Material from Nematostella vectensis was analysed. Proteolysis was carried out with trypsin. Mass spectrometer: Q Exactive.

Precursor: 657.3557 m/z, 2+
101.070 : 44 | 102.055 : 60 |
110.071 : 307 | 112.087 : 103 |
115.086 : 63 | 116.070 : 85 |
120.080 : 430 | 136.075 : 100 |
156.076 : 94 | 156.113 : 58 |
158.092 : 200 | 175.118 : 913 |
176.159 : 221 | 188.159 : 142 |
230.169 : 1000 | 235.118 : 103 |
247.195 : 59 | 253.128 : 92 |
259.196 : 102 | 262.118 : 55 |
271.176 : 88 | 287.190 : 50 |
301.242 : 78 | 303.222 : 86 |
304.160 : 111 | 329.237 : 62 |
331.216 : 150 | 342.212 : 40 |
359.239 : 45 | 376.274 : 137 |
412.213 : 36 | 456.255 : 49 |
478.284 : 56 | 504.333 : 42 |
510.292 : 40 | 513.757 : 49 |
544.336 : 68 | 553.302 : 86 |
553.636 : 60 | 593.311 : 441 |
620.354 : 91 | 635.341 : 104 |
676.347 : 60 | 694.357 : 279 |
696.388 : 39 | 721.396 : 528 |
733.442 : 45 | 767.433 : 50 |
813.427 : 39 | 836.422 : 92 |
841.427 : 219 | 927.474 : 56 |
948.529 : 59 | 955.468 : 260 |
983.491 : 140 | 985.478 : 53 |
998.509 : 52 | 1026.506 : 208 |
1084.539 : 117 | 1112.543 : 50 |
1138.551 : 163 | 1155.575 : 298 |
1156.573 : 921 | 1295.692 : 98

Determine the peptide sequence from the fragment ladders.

The precursor m/z of 657.3557 at charge 2+ translates to a neutral mass of 1312.697 Da.

y series, C-terminal end first, starting from the mass of water plus a proton (19.018):
y1 175.118: +156.100 = R
y3 359.239: +184.121 = tentatively A + L/I, order unknown
y5 620.354: +261.115 = tentatively F + N, order unknown
y6 721.396: +101.042 = T
y7 836.422: +115.026 = D
y8 983.491: +147.069 = F
Final y -> MH+: 330.21 = T with the terminal +229.16

Stepping through the b ions from the N-terminus, beginning from a proton (1.007):
b1 331.216: +330.209 = T with the terminal +229.16
b2 478.284: +147.068 = F
b3 593.311: +115.027 = D
b4 694.357: +101.046 = T
b5 841.427: +147.070 = F
b6 955.468: +114.041 = N
b7 1026.506: +71.038 = A
The last b ion falls 269.19 short of MH+ minus water, which corresponds to tentatively L/I + R, order unknown

Between the cleavages of b 1026.506 and y 175.118, by the precursor mass: 113.09 = L/I

This spectrum was matched to (+229.16)-TFDTFNALR, which has a computed mass of 1312.698 Da. The mass differences alone cannot distinguish L from I.

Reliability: 0.99
Assigned peaks:
ion	m/z
R-NH3 immonium	112.087
F immonium	120.080
y1-NH3	158.092
y1	175.118
cleaved tag	230.169
int. FN	262.118
y2-NH3	271.176
a1	303.222
b1	331.216
y3-NH3	342.212
y3	359.239
y4-NH3	456.255
b2	478.284
b3	593.311
y5	620.354
b4-H2O	676.347
b4	694.357
y6	721.396
a5	813.427
y7	836.422
b5	841.427
a6	927.474
b6	955.468
y8	983.491
a7	998.509
b7	1026.506